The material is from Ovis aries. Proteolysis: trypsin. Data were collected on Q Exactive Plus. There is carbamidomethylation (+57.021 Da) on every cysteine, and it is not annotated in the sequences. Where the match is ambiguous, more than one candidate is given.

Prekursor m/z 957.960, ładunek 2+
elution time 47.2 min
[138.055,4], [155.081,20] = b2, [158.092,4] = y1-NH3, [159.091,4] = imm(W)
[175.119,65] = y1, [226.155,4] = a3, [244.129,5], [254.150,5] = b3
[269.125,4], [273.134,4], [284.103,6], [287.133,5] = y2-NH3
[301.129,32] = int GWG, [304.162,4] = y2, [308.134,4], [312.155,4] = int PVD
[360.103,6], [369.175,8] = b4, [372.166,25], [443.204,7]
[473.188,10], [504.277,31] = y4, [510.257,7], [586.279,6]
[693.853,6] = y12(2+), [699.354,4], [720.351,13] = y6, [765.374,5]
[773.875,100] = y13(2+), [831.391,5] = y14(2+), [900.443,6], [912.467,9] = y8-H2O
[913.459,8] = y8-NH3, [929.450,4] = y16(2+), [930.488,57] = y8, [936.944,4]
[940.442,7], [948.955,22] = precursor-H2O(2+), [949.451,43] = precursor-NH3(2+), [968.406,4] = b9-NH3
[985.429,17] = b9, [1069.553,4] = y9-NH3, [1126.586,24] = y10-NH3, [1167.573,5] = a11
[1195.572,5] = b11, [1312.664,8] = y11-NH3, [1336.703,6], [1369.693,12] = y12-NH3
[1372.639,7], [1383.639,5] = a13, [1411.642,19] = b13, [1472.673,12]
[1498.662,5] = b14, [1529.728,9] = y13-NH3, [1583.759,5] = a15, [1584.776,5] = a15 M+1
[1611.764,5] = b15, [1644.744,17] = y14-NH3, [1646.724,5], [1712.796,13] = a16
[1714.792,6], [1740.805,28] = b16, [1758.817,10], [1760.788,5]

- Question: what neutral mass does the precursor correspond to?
  Mass (neutral) 1913.905 Da, computed as (m/z − 1.00728) × 2.

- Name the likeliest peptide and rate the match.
  1) GPVDCGWGRPISESLER 99%